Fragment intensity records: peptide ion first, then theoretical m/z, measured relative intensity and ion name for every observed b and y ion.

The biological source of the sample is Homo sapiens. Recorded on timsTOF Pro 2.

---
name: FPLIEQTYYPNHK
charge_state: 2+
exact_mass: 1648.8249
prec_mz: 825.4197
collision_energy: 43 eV
mz: [471.297, 495.267, 600.339, 658.331, 728.398, 821.394, 829.445, 922.442, 992.509, 1050.500, 1155.572, 1179.543, 1292.627, 1366.668, 1405.711]
intensity: [45.3, 82.7, 43.9, 100.0, 56.1, 52.5, 19.4, 38.1, 63.3, 62.6, 8.6, 42.5, 49.6, 26.6, 44.6]
annotation: ["b4", "y4", "b5", "y5", "b6", "y6", "b7", "y7", "b8", "y8", "b9", "y9", "y10", "b11", "y11"]

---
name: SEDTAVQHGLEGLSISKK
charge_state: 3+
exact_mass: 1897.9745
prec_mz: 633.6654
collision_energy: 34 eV
mz: [332.109, 362.240, 433.157, 504.194, 584.838, 648.867, 732.461, 733.920, 784.444, 841.957, 861.504, 906.479, 1031.609, 1167.528, 1168.668, 1296.727]
intensity: [44.6, 41.8, 32.2, 73.4, 58.7, 38.4, 27.7, 37.8, 33.9, 63.3, 31.6, 100.0, 50.3, 33.3, 54.8, 49.7]
annotation: ["b3", "y3", "b4", "b5", "y11(2+)", "y12(2+)", "y7", "y14(2+)", "y15(2+)", "y16(2+)", "y8", "y17(2+)", "y10", "b11", "y11", "y12"]

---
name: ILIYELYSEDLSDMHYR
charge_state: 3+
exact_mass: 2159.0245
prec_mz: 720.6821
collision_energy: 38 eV
mz: [227.175, 338.182, 340.259, 461.216, 475.241, 583.251, 606.282, 626.767, 632.365, 708.298, 721.309, 745.449, 764.840, 808.341, 829.362, 908.513, 910.893, 921.425, 967.435, 993.464, 1023.977, 1036.452, 1124.587, 1165.494, 1252.526, 1415.590, 1528.674, 1657.716]
intensity: [25.8, 29.9, 16.8, 37.7, 23.8, 23.4, 56.5, 100.0, 14.8, 27.5, 27.5, 10.7, 64.7, 32.4, 33.6, 25.4, 34.0, 20.1, 18.8, 27.1, 51.2, 23.4, 25.8, 7.8, 22.9, 11.5, 3.7, 27.9]
annotation: ["b2", "y2", "b3", "y7(2+)", "y3", "y9(2+)", "y4", "y10(2+)", "b5", "y11(2+)", "y5", "b6", "y12(2+)", "y6", "y13(2+)", "b7", "y14(2+)", "y7", "y15(2+)", "b16(2+)", "y16(2+)", "y8", "b9", "y9", "y10", "y11", "y12", "y13"]

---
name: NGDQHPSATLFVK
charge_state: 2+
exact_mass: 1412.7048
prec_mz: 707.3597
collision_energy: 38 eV
mz: [246.181, 287.099, 393.250, 415.157, 506.334, 552.216, 607.381, 649.269, 678.419, 807.338, 862.503, 908.386, 999.562, 1021.470, 1168.538, 1267.607]
intensity: [79.4, 50.0, 37.5, 56.6, 21.3, 44.8, 55.1, 50.0, 52.9, 47.8, 100.0, 27.9, 32.3, 6.6, 52.9, 23.5]
annotation: ["y2", "b3", "y3", "b4", "y4", "b5", "y5", "b6", "y6", "b8", "y8", "b9", "y9", "b10", "b11", "b12"]

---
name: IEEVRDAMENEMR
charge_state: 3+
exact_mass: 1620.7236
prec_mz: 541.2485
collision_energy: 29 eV
mz: [306.159, 405.168, 407.209, 435.202, 472.729, 549.245, 576.250, 625.784, 678.288, 690.306, 742.373, 754.827, 809.328, 813.410, 880.365, 944.451, 995.392, 1187.536]
intensity: [5.7, 18.4, 18.2, 10.5, 25.2, 11.6, 20.4, 19.5, 5.0, 30.9, 15.1, 100.0, 12.1, 2.0, 11.2, 2.9, 31.8, 4.8]
annotation: ["y2", "y6(2+)", "b7(2+)", "y3", "b8(2+)", "y4", "y9(2+)", "y10(2+)", "y5", "y11(2+)", "b6", "y12(2+)", "y6", "b7", "y7", "b8", "y8", "b10"]

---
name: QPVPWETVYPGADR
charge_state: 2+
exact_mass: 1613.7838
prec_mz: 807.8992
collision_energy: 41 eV
mz: [325.187, 515.257, 678.321, 838.409, 878.437, 1007.479, 1193.559, 1290.611, 1389.680]
intensity: [81.8, 92.4, 57.6, 84.9, 62.1, 100.0, 15.1, 65.1, 51.5]
annotation: ["b3", "y5", "y6", "b7", "y8", "y9", "y10", "y11", "y12"]

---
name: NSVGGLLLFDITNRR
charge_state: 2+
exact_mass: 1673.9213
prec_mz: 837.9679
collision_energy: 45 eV
mz: [301.151, 528.278, 641.362, 659.395, 754.446, 774.422, 901.514, 921.490, 1016.541, 1034.574, 1374.785, 1500.817]
intensity: [67.3, 81.3, 68.2, 84.1, 50.5, 43.9, 67.3, 39.3, 41.1, 19.6, 64.5, 100.0]
annotation: ["b3", "b6", "b7", "y5", "b8", "y6", "b9", "y7", "b10", "y8", "y12", "b14"]

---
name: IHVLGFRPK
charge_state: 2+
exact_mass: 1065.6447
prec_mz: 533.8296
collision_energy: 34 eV
mz: [244.166, 251.150, 350.219, 400.267, 463.303, 520.324, 547.335, 604.357, 717.441, 816.509, 823.494, 953.568]
intensity: [19.1, 31.0, 26.9, 6.2, 7.5, 13.4, 4.8, 35.2, 100.0, 88.8, 11.2, 7.1]
annotation: ["y2", "b2", "b3", "y3", "b4", "b5", "y4", "y5", "y6", "y7", "b7", "y8"]

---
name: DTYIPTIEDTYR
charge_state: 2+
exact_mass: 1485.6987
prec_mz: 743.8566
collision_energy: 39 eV
mz: [380.145, 439.230, 493.229, 554.257, 683.299, 691.330, 796.384, 897.431, 994.484, 1107.568, 1270.631]
intensity: [39.6, 32.2, 18.0, 15.8, 21.7, 14.9, 21.7, 28.5, 100.0, 40.9, 15.5]
annotation: ["b3", "y3", "b4", "y4", "y5", "b6", "y6", "y7", "y8", "y9", "y10"]

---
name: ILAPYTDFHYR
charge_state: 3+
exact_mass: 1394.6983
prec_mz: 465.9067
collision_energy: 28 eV
mz: [311.658, 338.182, 419.696, 475.241, 501.227, 549.754, 585.272, 611.301, 622.310, 737.337, 838.384, 1001.448, 1098.500]
intensity: [64.9, 4.3, 51.0, 22.6, 31.2, 100.0, 50.0, 25.0, 26.9, 61.0, 30.3, 18.3, 32.7]
annotation: ["y4(2+)", "y2", "y6(2+)", "y3", "y7(2+)", "y8(2+)", "y9(2+)", "b10(2+)", "y4", "y5", "y6", "y7", "y8"]

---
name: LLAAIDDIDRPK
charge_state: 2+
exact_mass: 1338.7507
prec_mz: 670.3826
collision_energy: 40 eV
mz: [227.175, 298.213, 369.250, 400.267, 515.294, 628.378, 743.405, 825.472, 858.432, 940.499, 971.516, 1042.553, 1096.600, 1113.590, 1226.674]
intensity: [11.3, 73.2, 53.6, 30.4, 35.1, 70.6, 24.7, 40.7, 100.0, 27.3, 61.9, 42.3, 19.1, 68.0, 30.9]
annotation: ["b2", "b3", "b4", "y3", "y4", "y5", "y6", "b8", "y7", "b9", "y8", "y9", "b10", "y10", "y11"]

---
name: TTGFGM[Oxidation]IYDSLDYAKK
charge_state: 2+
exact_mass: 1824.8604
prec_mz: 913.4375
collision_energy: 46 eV
mz: [346.245, 407.193, 509.308, 611.249, 624.335, 737.419, 824.451, 887.397, 939.478, 1002.424, 1089.456, 1102.542, 1202.540, 1215.626, 1317.567, 1362.661, 1419.682, 1566.751]
intensity: [100.0, 72.4, 68.6, 48.6, 10.5, 80.0, 62.8, 42.8, 85.7, 35.2, 44.8, 55.2, 50.5, 43.8, 43.8, 48.6, 9.5, 25.7]
annotation: ["y3", "b4", "y4", "b6", "y5", "y6", "y7", "b8", "y8", "b9", "b10", "y9", "b11", "y10", "b12", "y11", "y12", "y13"]

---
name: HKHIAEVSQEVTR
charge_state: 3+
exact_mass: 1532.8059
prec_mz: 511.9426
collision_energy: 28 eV
mz: [276.167, 358.696, 408.230, 474.243, 504.278, 515.775, 516.304, 632.336, 716.384, 719.368, 815.452, 818.437, 902.484, 947.479, 1018.516, 1030.543]
intensity: [72.8, 93.8, 100.0, 32.4, 82.5, 73.7, 54.4, 33.3, 49.1, 71.0, 41.2, 35.1, 53.5, 52.6, 49.1, 57.0]
annotation: ["y2", "b6(2+)", "b7(2+)", "y8(2+)", "y4", "b9(2+)", "b4", "y5", "b6", "y6", "b7", "y7", "b8", "y8", "y9", "b9"]